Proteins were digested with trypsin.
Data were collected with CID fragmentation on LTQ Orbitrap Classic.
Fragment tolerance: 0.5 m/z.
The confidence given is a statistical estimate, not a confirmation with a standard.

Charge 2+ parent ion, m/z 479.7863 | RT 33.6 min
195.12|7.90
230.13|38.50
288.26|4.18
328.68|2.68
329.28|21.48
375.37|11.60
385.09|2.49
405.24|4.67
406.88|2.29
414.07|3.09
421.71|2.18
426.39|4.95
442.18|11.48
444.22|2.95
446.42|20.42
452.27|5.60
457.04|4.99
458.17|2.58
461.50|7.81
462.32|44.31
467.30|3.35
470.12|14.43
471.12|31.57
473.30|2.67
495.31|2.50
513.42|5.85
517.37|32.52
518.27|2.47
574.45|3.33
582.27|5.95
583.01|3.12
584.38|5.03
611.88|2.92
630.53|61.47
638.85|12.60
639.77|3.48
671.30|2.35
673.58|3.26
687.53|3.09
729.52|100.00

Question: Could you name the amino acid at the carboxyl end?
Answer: It is arginine (R).

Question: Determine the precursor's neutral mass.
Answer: 957.558 Da, where the mass equals 2 times (m/z − 1.00728).

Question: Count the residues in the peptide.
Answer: Residue count: 9.

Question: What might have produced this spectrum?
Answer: TQVLAASIR
Posterior probability: 99%
Other candidates: none in contention

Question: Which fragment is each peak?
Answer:
729.52  y7
630.53  y6
230.13  b2
517.37  y5
471.12  precursor-H2O²⁺
329.28  b3
446.42  y4
375.37  y3
442.18  b4
513.42  b5
584.38  b6
288.26  y2
495.31  b5-H2O
518.27  y5 iso1

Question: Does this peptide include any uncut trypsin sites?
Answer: No, none.

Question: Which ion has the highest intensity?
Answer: The signal at m/z 729.52 is annotated y7: the last 7 residues (VLAASIR), charge 1+.

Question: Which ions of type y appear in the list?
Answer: y2, y3, y4, y5, y6 and y7.